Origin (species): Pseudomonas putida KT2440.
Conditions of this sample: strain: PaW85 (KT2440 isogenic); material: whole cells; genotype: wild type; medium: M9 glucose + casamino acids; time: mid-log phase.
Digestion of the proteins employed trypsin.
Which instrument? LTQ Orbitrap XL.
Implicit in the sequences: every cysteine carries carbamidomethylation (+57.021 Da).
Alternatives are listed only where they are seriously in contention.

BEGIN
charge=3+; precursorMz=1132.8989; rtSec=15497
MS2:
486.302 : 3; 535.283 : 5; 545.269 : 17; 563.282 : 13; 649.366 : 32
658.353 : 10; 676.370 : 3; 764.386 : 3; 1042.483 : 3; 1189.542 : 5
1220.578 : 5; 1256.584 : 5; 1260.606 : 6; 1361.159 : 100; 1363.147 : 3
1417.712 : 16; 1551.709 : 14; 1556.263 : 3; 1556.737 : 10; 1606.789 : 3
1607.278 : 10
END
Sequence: ALTGGYLPLAACLTTDKVYQAFYDDYPTLR (confidence 0.90)
Modifications: only the fixed ones | Molecular formula: C156H234N36O47S | Error: +0.0 ppm | Intensity explained: 89% | Cleavages seen: 12 of 29 | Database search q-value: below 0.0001 | Neutral mass: 3395.675 Da
Peak assignments: y23++ 1361.159 | y5 649.366 | b6-H2O 545.269 | y24++ 1417.712 | y12 1551.709 | b6 563.282 | b7-H2O 658.353 | y10 1260.606 | y9 1189.542 | a6 535.283 | y20++ 1220.578 | y27++ 1556.263 | y8 1042.483 | b7 676.370 | y28++ 1606.789 | y4 486.302 | y6 764.386